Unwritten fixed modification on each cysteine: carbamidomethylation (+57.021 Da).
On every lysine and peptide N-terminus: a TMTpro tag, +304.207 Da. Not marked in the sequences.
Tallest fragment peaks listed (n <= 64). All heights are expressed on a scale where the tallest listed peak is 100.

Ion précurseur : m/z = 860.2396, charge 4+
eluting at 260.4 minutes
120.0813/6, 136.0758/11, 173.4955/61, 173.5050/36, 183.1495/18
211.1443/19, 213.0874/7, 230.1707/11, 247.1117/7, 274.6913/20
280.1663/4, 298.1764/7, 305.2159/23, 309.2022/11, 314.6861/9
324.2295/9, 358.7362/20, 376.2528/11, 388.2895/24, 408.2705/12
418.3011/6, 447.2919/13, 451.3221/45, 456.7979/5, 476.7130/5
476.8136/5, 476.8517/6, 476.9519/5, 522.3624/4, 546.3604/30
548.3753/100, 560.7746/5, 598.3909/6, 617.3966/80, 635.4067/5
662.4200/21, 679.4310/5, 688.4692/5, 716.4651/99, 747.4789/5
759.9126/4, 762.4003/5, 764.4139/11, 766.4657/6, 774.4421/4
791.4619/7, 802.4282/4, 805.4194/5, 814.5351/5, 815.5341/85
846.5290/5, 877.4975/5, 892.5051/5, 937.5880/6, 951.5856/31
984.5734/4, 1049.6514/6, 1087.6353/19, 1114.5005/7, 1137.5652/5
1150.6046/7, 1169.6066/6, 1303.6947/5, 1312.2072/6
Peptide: AAVAVVPLLSEDKPVTMSETENPK
Conf.: 99%
Modified residues: only the fixed ones; Formula: C134[13C]21H260N30[15N]6O47S; Precursor mass error: -0.5 ppm; Share of listed intensity explained: 65%; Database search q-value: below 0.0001; From protein: Zinc finger CCCH domain-containing protein 11A (Zc3h11a, Q6NZF1); Location: 682-705; Taxon: Mus musculus; Observed mass: 3436.929 Da
Explained peaks:
  548.3753 y2
  716.4651 b5
  815.5341 b6
  617.3966 b4
  451.3221 y1
  951.5856 b13++
  546.3604 b3
  305.2159 tag ion
  662.4200 y3
  274.6913 y2++
  211.1443 int(PL)
  183.1495 int(PL-CO)
  447.2919 b2
  764.4139 int(SEDK)
  376.2528 b1
  324.2295 int(PLL)
  1150.6046 y15++
  791.4619 y4
  298.1764 int(PVT)
  1312.2072 y18++
  1049.6514 b15++
  688.4692 a5
  1303.6947 y18-NH3++
  892.5051 y5
  280.1663 int(PVT-H2O)
  774.4421 y4-NH3

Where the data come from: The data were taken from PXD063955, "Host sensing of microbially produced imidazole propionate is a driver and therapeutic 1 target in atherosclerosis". Species sampled: Mus musculus. Cells lysed in 2% SDS/TCEP buffer with protease and phosphatase inhibitors, boiled, clarified; protein digested and analysed by LC-MS/MS on an Orbitrap Fusion, likely isobaric-labelled multiplexes with peptide fractions. The protease here was trypsin. Mass spectrometer Orbitrap Fusion, fragmentation HCD.